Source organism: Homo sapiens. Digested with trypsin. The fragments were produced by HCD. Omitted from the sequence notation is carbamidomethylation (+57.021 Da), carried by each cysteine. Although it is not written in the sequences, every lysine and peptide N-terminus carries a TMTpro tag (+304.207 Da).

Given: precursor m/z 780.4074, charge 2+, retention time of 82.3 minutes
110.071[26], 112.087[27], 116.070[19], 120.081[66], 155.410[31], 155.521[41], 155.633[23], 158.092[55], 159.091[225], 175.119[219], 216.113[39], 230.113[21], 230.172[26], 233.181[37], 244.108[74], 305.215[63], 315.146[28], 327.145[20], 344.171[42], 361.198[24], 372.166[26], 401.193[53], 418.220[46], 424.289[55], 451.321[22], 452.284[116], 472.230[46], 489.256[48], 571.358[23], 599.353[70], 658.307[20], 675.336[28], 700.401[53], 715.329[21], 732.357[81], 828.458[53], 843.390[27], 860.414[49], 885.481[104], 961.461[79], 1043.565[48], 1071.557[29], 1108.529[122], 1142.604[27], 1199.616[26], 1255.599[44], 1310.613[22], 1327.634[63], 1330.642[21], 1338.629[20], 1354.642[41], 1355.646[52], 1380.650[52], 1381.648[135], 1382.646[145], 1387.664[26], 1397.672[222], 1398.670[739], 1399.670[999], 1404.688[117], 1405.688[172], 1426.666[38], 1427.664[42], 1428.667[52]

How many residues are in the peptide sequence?
Its length is 10 residues.

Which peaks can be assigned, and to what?
175.119  y1+
361.198  y2+
418.220  y3+
489.256  y4+
675.336  y5+
732.357  y6+
860.414  y7+
961.461  y8+
1108.529  y9+
452.284  b1+
599.353  b2+
700.401  b3+
828.458  b4+
885.481  b5+
1071.557  b6+
1142.604  b7+
1199.616  b8+
158.092  y1-NH3+
344.171  y2-NH3+
401.193  y3-NH3+
472.230  y4-NH3+
658.307  y5-NH3+
715.329  y6-NH3+
843.390  y7-NH3+
424.289  a1+
571.358  a2+
1043.565  a6+
315.146  internal GWA
372.166  internal QGW
112.087  immonium R-NH3
120.081  immonium F
159.091  immonium W
305.215  intact tag

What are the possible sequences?
FFTQGWAGWR - confident, 99%